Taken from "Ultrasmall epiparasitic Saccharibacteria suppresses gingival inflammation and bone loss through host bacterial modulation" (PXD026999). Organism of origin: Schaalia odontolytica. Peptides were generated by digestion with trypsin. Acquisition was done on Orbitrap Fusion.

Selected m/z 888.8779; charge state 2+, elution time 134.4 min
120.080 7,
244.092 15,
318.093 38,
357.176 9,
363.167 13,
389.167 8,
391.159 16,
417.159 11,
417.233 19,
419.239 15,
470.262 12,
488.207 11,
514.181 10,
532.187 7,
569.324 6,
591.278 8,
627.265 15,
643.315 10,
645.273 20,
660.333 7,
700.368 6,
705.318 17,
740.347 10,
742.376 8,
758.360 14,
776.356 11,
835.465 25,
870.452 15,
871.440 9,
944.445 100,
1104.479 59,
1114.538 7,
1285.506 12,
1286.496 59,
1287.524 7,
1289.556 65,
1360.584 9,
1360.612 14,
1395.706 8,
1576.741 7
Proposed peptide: SDDVAGQC(+57.02)PAANWEEK
P(correct): 99%
Formula: C73H109N21O29S
Calculated mass: 1775.7421 Da
Precursor mass error: -0.5 ppm
Matched intensity: 52%
Residues whose order the peaks leave open: S1-D3, G6-Q7, P9-A10, W13-K16
Annotated peaks: 318.093: b3, 389.167: a4, 417.159: b4, 488.207: b5, 591.278: y4, 645.273: y11^2+, 705.318: y5, 758.360: y6-H2O, 776.356: y6, 944.445: y8, 1104.479: y9, 1289.556: y11, 1360.584: y12